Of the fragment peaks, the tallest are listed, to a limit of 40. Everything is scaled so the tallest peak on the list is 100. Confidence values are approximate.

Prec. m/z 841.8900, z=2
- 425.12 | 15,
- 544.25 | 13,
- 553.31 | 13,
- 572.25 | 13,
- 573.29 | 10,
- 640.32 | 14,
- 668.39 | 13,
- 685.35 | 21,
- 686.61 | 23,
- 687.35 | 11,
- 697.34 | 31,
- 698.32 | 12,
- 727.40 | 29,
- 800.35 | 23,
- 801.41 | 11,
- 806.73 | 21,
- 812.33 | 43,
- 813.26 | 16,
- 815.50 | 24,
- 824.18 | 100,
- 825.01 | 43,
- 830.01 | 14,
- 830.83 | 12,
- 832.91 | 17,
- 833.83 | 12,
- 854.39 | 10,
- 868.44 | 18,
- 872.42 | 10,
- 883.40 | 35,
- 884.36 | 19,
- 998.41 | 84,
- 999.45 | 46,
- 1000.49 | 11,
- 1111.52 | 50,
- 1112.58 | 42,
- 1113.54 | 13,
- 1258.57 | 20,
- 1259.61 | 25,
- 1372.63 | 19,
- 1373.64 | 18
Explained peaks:
553.31  y5
640.32  y6
697.34  y7
812.33  y8
883.40  y9
998.41  y10
1111.52  y11
1258.57  y12
1372.63  y13
425.12  b3
572.25  b4
685.35  b5
800.35  b6
668.39  b5-NH3
854.39  b7-NH3
1259.61  b11-H2O
544.25  a4
832.91  precursor-H2O++
698.32  y7 iso1
801.41  b6 iso1
813.26  y8 iso1
884.36  y9 iso1
999.45  y10 iso1
1112.58  y11 iso1
1373.64  y13 iso1
Assignment: FYNFLDADGSFTGTK (confidence 99%)
Chemical formula: C78H107N17O25
Mass error: +1.8 ppm
Intensity explained: 64%
Backbone bonds with an ion: 9 of 14
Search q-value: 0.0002
Protein's organism: Chlamydomonas reinhardtii

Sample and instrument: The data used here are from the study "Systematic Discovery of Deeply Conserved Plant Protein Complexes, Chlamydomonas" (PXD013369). The sample comes from Chlamydomonas reinhardtii. The sample: run type: fraction series; strain: UTEX 2337 (cell wall-less); material: whole cells; extract: nuclear extract (CelLytic PN kit); method: size exclusion fractionation (BioSep-SEC-s4000), Orbitrap Fusion; fraction: 14. Protein cleavage by trypsin. Fragments were measured at unit resolution, so match them within 0.5 m/z.